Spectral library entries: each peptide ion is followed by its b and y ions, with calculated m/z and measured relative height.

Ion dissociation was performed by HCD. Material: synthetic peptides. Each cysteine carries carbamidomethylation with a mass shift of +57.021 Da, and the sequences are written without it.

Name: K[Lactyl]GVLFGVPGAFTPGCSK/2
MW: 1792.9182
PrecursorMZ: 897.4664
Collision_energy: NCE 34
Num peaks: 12
147.113 36 y1
234.145 47 y2
258.145 385 b2
357.213 999 b3
451.197 71 y4
462.716 12 y9 2+
470.297 126 b4
617.366 46 b5
674.387 62 b6
773.456 34 b7
924.424 72 y9
1177.567 43 y12

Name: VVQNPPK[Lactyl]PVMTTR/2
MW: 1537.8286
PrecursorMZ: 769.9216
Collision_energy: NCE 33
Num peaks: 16
175.119 86 y1
199.144 69 b2
276.167 17 y2
327.203 120 b3
377.214 44 y3
441.246 49 b4
452.750 35 y7 2+
501.276 140 y8 2+
508.255 17 y4
549.802 979 y9 2+
704.376 430 y6
904.492 50 y7
1001.545 392 y8
1098.598 999 y9
1212.641 217 y10
1340.699 52 y11

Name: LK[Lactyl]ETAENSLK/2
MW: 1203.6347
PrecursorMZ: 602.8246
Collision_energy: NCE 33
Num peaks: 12
147.113 484 y1
260.197 78 y2
314.207 347 b2
347.229 99 y3
443.250 66 b3
461.272 130 y4
546.283 102 y9 2+
590.314 95 y5
661.352 136 y6
762.399 485 y7
891.442 999 y8
1091.558 189 y9

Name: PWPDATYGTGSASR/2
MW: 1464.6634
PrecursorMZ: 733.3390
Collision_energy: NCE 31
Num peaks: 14
175.119 348 y1
284.139 999 b2
420.220 163 y4
450.215 180 y9 2+
477.242 64 y5
496.219 36 b4
578.289 78 y6
591.773 277 y12 2+
635.311 82 y7
899.422 320 y9
970.459 163 y10
1085.486 298 y11
1182.539 968 y12
1368.618 75 y13

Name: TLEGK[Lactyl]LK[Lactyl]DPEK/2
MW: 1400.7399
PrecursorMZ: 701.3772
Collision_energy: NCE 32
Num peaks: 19
147.113 251 y1
215.139 625 b2
276.155 31 y2
344.182 92 b3
373.208 999 y3
401.203 39 b4
488.235 415 y4
501.279 151 y7 2+
529.790 67 y8 2+
601.319 68 b5
628.324 13 b10 2+
688.351 365 y5
801.435 364 y6
914.519 45 b7
1001.551 77 y7
1029.546 11 b8
1058.573 483 y8
1187.615 502 y9
1255.642 21 b10

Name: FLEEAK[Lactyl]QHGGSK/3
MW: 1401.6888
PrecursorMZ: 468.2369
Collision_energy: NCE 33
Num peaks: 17
147.113 336 y1
234.145 185 y2
261.160 390 b2
291.166 241 y3
348.188 957 y4
390.202 74 b3
407.214 308 y7 2+
442.733 569 y8 2+
485.247 999 y5
507.254 253 y9 2+
571.775 369 y10 2+
613.305 532 y6
628.318 158 y11 2+
813.421 597 y7
884.458 798 y8
1013.501 313 y9
1142.544 77 y10

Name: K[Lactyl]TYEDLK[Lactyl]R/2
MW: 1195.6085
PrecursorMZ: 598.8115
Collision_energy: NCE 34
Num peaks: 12
175.119 218 y1
302.171 156 b2
302.177 156 y4 2+
375.235 55 y2
448.230 16 y6 2+
465.234 41 b3
488.319 201 y3
594.277 15 b4
603.346 221 y4
732.389 276 y5
895.452 999 y6
996.500 568 y7

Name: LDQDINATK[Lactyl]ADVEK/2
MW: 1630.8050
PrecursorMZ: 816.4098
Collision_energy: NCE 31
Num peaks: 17
147.113 727 y1
229.118 711 b2
276.155 198 y2
357.177 445 b3
375.224 282 y3
472.204 999 b4
490.251 168 y4
561.288 430 y5
585.288 35 b5
761.404 418 y6
770.368 74 b7
862.452 372 y7
871.416 73 b8
933.489 290 y8
1047.532 500 y9
1160.616 222 y10
1275.643 308 y11

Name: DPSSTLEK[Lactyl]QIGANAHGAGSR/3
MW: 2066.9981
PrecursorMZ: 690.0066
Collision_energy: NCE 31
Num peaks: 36
175.119 999 y1
213.087 622 b2
224.119 51 y5 2+
262.151 950 y2
292.649 211 y6 2+
300.119 398 b3
319.172 201 y3
328.167 529 y7 2+
385.189 129 y8 2+
387.151 128 b4
390.210 214 y4
420.707 396 y9 2+
447.231 631 y5
449.218 335 y10 2+
488.199 306 b5
505.760 281 y11 2+
569.789 170 y12 2+
584.290 679 y6
586.296 231 b10 2+
655.327 598 y7
669.847 308 y13 2+
707.346 19 b13 2+
730.325 180 b7
734.369 363 y14 2+
742.865 29 b14 2+
769.370 494 y8
790.911 107 y15 2+
841.434 809 y16 2+
884.950 137 y17 2+
897.429 680 y10
928.466 730 y18 2+
930.441 77 b8
947.451 34 b19 2+
1010.513 403 y11
1138.571 589 y12
1228.606 100 b11

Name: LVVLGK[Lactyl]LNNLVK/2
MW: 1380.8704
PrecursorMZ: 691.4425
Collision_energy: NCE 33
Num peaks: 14
147.113 194 y1
213.160 999 b2
246.181 33 y2
312.228 413 b3
359.265 30 y3
473.308 47 y4
535.832 63 y9 2+
587.351 170 y5
682.450 32 b6
700.435 215 y6
900.551 119 y7
957.573 846 y8
1070.657 482 y9
1169.725 324 y10

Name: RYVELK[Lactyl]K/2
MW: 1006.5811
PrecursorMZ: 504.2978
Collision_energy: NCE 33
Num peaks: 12
147.113 591 y1
320.172 87 b2
347.229 616 y2
419.240 115 b3
431.245 23 b6 2+
460.313 137 y3
548.283 856 b4
589.356 46 y4
661.367 999 b5
688.424 51 y5
851.487 57 y6
861.483 777 b6

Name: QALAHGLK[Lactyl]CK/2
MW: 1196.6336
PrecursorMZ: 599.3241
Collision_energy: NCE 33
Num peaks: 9
147.113 632 y1
200.103 999 b2
313.187 958 b3
384.224 147 b4
521.283 210 b5
578.305 173 b6
677.365 506 y5
691.389 434 b7
891.505 219 b8

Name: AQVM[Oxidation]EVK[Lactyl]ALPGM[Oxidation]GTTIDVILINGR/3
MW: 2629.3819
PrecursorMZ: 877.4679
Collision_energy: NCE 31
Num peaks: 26
175.119 301 y1
200.103 13 b2
232.140 104 y2
346.183 237 y3
446.207 688 b4
450.269 8 y8 2+
459.267 40 y4
572.352 183 y5
674.318 47 b6
685.436 174 y6
709.887 11 y13 2+
738.398 80 y14 2+
784.504 99 y7
786.924 999 y15 2+
843.466 13 y16 2+
866.436 35 b16 2+
878.985 559 y17 2+
899.531 267 y8
973.484 20 b18 2+
1012.615 130 y9
1113.663 199 y10
1155.608 44 b10
1214.710 80 y11
1271.732 165 y12
1418.767 61 y13
1475.789 25 y14